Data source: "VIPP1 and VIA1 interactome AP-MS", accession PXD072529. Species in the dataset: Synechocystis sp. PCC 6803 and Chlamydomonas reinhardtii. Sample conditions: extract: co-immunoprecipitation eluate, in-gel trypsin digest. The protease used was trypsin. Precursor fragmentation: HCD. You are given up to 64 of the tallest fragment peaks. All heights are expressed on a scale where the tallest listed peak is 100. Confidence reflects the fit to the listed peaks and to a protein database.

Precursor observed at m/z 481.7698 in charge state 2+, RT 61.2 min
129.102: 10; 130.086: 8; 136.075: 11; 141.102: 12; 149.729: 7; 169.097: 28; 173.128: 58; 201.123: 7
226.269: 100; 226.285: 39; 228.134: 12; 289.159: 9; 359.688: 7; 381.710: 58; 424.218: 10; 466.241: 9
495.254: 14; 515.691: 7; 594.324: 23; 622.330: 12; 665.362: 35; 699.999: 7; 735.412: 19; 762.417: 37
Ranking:
#1 SLPAVASW[Trp->Kynurenin]K [strong]
Mods: oxidation to kynurenine on W8 | Bond coverage: 5 of 8 | From protein: Phosphoserine aminotransferase (CHLRE_07g331550v5, A8IH03) | Species: Chlamydomonas reinhardtii | Order not shown by the fragments: S1-L2, S7-K9
Matched peaks:
129.10: y_1-H2O
130.09: y_1-NH3
141.10: internal PA-CO
169.10: internal PA
173.13: a_2
201.12: b_2
381.71: y_7(2+)
424.22: y_3
495.25: y_4
594.32: y_5
665.36: y_6
762.42: y_7